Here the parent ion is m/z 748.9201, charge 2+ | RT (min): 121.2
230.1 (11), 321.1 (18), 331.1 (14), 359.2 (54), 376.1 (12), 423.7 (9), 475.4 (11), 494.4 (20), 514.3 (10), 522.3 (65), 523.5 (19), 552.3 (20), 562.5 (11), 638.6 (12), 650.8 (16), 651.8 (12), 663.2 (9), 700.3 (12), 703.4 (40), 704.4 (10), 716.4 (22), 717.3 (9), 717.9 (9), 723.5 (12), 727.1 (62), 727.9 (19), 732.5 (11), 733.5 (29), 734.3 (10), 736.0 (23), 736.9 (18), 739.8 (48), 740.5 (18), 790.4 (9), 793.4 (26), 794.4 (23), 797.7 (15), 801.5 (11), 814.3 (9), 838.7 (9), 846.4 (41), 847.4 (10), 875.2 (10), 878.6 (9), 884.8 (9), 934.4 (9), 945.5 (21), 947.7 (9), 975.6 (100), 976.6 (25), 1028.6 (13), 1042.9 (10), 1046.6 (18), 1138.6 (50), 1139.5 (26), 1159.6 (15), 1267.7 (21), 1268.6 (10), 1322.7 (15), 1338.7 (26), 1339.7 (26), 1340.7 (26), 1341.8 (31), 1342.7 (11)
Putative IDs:
1) [TMT6plex]-EYPNLVTIYR [very strong, 99%]
Modified residues: a TMT 6/10/11-plex tag on the N-terminus; Elemental formula: C67[13C]4H110N15[15N]O19; Monoisotopic mass: 1495.8238 Da; Error: +1.3 ppm; Cleavages seen: 8 of 9; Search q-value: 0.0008; Organism: Homo sapiens; Precursor neutral mass: 1495.826 Da
Fragment annotation: [(552.3, "y4"), (878.6, "y7"), (975.6, "y8"), (1138.6, "y9"), (359.2, "b1"), (522.3, "b2"), (846.4, "b5"), (945.5, "b6"), (1046.6, "b7"), (1159.6, "b8"), (1322.7, "b9"), (321.1, "y2-NH3"), (716.4, "b4-NH3"), (1028.6, "b7-H2O"), (331.1, "a1"), (739.8, "parent-H2O++"), (523.5, "b2 isotope"), (717.3, "b4-NH3 isotope"), (847.4, "b5 isotope"), (976.6, "y8 isotope"), (1139.5, "y9 isotope")]

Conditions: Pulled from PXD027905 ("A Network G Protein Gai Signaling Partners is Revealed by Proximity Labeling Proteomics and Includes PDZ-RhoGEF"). Sample origin: Homo sapiens. Enzyme: trypsin. Instrument = Orbitrap Fusion; fragmentation = CID. Fragment masses are of low resolution, good to about 0.5 m/z.